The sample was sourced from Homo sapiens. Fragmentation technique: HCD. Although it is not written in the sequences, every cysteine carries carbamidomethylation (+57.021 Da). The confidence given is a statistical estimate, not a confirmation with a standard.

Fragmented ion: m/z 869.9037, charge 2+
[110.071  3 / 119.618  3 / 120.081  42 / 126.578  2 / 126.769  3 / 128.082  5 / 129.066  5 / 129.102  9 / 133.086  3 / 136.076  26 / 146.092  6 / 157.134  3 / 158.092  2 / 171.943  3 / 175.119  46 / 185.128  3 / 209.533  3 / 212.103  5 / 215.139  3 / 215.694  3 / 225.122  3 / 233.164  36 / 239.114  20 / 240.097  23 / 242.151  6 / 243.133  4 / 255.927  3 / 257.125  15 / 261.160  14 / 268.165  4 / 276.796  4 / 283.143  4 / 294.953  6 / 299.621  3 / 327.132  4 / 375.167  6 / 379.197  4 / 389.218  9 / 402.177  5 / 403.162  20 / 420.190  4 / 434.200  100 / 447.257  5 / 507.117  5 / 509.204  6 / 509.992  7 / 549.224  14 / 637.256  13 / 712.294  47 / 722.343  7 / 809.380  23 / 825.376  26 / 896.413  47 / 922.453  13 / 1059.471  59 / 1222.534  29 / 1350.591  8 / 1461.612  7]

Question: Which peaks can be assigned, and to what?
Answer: 175.12 (y1); 434.20 (y4); 549.22 (y5); 712.29 (y6); 825.38 (y7); 896.41 (y8); 1059.47 (y9); 1222.53 (y10); 1350.59 (y11); 261.16 (b2); 389.22 (b3); 158.09 (y1-NH3); 1461.61 (y12-NH3); 233.16 (a2); 157.13 (internal-AI-CO); 185.13 (internal-AI); 242.15 (internal-LQ); 257.13 (internal-QQ); 327.13 (internal-YY); 420.19 (internal-QQY); 120.08 (immonium F); 136.08 (immonium Y)

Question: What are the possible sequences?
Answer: FLQQYYAIYDSGDR [very high]